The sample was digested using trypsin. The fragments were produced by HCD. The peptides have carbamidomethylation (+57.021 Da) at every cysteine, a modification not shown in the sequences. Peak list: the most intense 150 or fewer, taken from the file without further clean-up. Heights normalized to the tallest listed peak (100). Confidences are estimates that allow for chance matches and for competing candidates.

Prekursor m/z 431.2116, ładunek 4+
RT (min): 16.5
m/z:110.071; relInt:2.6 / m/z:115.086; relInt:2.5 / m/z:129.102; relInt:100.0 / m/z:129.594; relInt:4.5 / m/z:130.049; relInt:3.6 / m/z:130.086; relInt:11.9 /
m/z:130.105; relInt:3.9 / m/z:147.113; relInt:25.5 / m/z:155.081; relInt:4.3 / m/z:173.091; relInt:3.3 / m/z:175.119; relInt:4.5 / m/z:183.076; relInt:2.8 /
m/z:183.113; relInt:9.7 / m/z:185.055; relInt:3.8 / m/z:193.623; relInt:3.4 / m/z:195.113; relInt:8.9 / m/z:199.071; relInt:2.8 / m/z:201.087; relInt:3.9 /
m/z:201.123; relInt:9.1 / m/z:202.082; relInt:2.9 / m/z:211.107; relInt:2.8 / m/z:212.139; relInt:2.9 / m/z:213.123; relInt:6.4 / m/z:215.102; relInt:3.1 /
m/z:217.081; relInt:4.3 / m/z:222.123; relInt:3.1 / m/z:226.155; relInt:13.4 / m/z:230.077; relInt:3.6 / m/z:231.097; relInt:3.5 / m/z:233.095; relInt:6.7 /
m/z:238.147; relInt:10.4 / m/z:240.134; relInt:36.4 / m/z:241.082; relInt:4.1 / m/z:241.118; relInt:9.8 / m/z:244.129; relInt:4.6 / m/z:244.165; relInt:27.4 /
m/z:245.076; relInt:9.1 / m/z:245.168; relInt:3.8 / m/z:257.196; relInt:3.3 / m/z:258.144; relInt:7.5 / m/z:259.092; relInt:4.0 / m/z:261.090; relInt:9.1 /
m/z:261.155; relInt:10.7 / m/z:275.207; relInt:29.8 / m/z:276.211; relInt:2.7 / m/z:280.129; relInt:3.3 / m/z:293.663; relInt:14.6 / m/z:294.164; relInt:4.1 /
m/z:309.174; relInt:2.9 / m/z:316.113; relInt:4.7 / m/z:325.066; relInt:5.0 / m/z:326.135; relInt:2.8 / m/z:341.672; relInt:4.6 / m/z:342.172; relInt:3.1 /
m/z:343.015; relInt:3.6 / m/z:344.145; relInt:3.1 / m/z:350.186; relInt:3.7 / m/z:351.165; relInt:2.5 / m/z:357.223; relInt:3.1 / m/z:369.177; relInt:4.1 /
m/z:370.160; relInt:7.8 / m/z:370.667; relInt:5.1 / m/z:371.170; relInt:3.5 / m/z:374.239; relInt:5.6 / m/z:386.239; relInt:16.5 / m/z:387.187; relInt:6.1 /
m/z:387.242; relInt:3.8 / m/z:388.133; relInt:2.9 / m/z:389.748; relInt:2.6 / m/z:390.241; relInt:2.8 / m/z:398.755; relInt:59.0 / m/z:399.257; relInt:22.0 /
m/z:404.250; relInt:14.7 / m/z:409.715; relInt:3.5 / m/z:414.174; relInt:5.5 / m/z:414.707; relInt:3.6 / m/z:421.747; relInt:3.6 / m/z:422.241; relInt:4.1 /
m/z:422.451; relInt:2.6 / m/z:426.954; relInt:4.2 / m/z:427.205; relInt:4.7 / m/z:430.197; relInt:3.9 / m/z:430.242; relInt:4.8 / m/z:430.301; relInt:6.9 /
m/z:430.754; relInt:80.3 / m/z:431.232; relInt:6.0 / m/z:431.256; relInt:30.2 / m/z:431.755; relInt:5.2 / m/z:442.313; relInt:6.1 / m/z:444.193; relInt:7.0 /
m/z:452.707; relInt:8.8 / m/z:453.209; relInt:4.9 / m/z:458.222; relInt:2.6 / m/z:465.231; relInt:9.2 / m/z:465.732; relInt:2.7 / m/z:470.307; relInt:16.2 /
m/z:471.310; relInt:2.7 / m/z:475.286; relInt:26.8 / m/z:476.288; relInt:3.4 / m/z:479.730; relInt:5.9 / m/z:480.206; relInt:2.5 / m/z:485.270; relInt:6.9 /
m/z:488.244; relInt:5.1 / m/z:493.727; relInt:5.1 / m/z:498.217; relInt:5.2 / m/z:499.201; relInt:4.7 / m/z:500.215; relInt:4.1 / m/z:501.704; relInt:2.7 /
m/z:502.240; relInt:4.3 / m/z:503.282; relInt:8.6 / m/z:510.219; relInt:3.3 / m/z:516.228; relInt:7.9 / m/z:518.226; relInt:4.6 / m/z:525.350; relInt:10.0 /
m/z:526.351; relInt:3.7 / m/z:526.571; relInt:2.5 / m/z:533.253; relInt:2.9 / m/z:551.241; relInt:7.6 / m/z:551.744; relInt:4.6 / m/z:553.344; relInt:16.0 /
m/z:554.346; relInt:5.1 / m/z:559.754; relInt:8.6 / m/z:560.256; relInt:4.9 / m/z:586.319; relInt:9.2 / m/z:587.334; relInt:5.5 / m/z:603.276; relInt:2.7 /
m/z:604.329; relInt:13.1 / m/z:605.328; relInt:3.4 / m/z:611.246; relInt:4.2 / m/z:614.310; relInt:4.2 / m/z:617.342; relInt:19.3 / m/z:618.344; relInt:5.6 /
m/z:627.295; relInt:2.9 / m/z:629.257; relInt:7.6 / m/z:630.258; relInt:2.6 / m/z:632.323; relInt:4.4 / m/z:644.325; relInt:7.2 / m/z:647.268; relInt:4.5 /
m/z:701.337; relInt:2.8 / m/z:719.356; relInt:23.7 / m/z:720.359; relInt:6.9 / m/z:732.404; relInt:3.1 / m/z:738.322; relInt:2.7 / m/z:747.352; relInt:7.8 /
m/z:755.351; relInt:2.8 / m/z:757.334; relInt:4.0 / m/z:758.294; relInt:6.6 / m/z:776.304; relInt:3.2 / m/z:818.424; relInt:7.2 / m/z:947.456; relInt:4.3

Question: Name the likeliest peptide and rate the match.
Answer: KEEEKMEVDEAEKK
ID confidence: 99%

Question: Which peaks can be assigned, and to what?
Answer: 129.102 -> y1-H2O; 129.594 -> y2-NH3^2; 130.086 -> y1-NH3; 147.113 -> y1; 173.091 -> internal-EA-CO; 183.076 -> internal-EA-H2O; 193.623 -> y3-H2O^2; 201.087 -> internal-EA; 215.102 -> internal-VD; 217.081 -> internal-DE-CO; 231.097 -> internal-EE-CO; 233.095 -> internal-ME-CO; 238.147 -> y4^2; 240.134 -> b2-H2O; 241.082 -> internal-EE-H2O; 241.118 -> b2-NH3; 245.076 -> internal-DE; 257.196 -> y2-H2O; 258.144 -> b2; 259.092 -> internal-EE; 261.090 -> internal-ME; 275.207 -> y2; 276.211 -> y2 iso1; 293.663 -> y5-H2O^2; 294.164 -> y5-H2O^2 iso1; 316.113 -> internal-DEA; 326.135 -> internal-EVD-H2O; 344.145 -> internal-EVD; 369.177 -> b3-H2O; 370.160 -> b3-NH3; 386.239 -> y3-H2O; 387.187 -> b3; 387.242 -> y3-H2O iso1; 388.133 -> internal-EEE; 404.250 -> y3; 409.715 -> y7^2; 426.954 -> precursor-NH3^4; 427.205 -> precursor-NH3^4 iso1; 444.193 -> b7-NH3^2; 452.707 -> b7^2; 453.209 -> b7^2 iso1; 458.222 -> internal-EAEK; 465.231 -> y8-H2O^2; 465.732 -> y8-H2O^2 iso1; 475.286 -> y4; 476.288 -> y4 iso1; 493.727 -> b8-NH3^2; 498.217 -> b4-H2O; 499.201 -> b4-NH3; 502.240 -> b8^2; 516.228 -> b4; 518.226 -> internal-EEKM; 551.241 -> b9-NH3^2; 551.744 -> b9-NH3^2 iso1; 559.754 -> b9^2; 560.256 -> b9^2 iso1; 586.319 -> y5-H2O; 604.329 -> y5; 605.328 -> y5 iso1; 627.295 -> b5-NH3; 644.325 -> b5; 719.356 -> y6; 720.359 -> y6 iso1; 818.424 -> y7

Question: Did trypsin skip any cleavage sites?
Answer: 3, after K1, K5 and K13.

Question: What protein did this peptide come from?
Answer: 26S proteasome non-ATPase regulatory subunit 1 (PSMD1, Q99460), residues 849 to 862.

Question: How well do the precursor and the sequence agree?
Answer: m/z calculated: 431.2120. Resulting error: -0.9 ppm.